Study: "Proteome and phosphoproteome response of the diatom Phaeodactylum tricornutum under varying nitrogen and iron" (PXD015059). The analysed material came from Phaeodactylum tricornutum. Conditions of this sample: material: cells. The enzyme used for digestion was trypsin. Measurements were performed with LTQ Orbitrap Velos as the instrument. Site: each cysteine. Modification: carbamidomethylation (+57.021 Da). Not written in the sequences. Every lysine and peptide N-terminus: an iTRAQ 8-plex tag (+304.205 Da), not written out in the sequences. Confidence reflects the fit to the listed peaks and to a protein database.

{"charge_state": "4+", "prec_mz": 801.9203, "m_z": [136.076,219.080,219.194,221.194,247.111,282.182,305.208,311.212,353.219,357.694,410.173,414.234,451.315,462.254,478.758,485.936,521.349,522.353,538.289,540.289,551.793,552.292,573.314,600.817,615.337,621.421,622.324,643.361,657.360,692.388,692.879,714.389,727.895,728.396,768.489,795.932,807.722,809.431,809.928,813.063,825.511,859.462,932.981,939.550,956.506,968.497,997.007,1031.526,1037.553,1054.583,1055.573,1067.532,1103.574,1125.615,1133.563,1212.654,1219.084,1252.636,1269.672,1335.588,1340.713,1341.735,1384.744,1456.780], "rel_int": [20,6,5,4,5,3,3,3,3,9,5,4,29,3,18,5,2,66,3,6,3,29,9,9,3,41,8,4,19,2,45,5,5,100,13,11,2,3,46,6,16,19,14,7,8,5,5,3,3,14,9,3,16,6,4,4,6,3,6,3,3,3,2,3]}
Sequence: NTGHLEFPLAAYVM(ox)AGSADNGFVAK
Estimated confidence: 0.99
Runners-up: n/a
Modified residues: oxidation on M14
Elemental formula: C130[13C]14H222N36[15N]2O42S
Calculated monoisotopic mass: 3203.6535 Da
Mass error: -0.4 ppm
Explained intensity: 85%
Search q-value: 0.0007
Neutral mass: 3203.652 Da
Assignments: 136.076 = immonium Y, 219.080 = int(M(ox)A), 247.111 = int(VM(ox)), 282.182 = int(PLA), 311.212 = y(3)++, 353.219 = int(PLAA), 357.694 = b(4)++, 410.173 = int(YVM(ox)), 414.234 = b(5)++, 451.315 = y(1), 478.758 = b(6)++, 522.353 = y(2), 552.292 = b(7)++, 600.817 = b(8)++, 621.421 = y(3), 657.360 = b(9)++, 692.879 = b(10)++, 714.389 = b(4), 728.396 = b(11)++, 768.489 = y(4), 809.928 = b(12)++, 825.511 = y(5), 859.462 = b(13)++, 932.981 = b(14)++, 939.550 = y(6), 956.506 = b(6), 968.497 = b(15)++, 997.007 = b(16)++, 1031.526 = b(17)-H2O++, 1037.553 = y(7)-NH3, 1054.583 = y(7), 1067.532 = b(18)-NH3++, 1103.574 = b(7), 1125.615 = y(8), 1133.563 = b(19)++, 1212.654 = y(9), 1219.084 = b(21)++, 1252.636 = y(10)-NH3, 1269.672 = y(10), 1340.713 = y(11), 1384.744 = b(10)